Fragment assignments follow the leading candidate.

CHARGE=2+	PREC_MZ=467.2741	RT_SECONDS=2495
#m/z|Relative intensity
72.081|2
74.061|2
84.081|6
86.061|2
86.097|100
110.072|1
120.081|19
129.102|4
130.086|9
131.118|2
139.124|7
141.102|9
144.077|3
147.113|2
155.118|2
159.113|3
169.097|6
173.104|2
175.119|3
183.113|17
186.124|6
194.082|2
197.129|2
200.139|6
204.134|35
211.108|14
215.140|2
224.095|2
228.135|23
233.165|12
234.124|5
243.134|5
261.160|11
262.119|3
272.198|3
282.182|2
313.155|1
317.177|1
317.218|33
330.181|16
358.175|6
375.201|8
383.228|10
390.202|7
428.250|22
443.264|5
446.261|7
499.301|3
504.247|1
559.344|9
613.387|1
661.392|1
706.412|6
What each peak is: 86.097 [L/I immonium] | 204.134 [y1] | 317.218 [y2] | 228.135 [b2] | 428.250 [y3-18] | 120.081 [F immonium] | 211.108 [b2-17] | 233.165 [int. FL-28] | 261.160 [int. FL] | 559.344 [y4] | 375.201 [b3] | 446.261 [y3] | 390.202 [int. FLE] | 186.124 [y1-18] | 706.412 [y5] | 200.139 [a2] | 358.175 [b3-17] | 234.124 [int. NF-28] | 243.134 [int. LE] | 262.119 [int. NF] | 215.140 [int. LE-28] | 504.247 [int. NFLE]
Candidate: LNFLEIK[Carbamidomethyl]
Probability: 0.20
Lower-ranked matches: LNFLE[Carbamidomethyl]IK (confidence 0.05)

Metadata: The sample under study is from Mus musculus. Sample conditions: strain: C57BL/6; material: knee joint cartilage; health: osteoarthritis (anterior cruciate ligament transection). Digestion of the proteins employed trypsin. Data were collected on Q Exactive HF.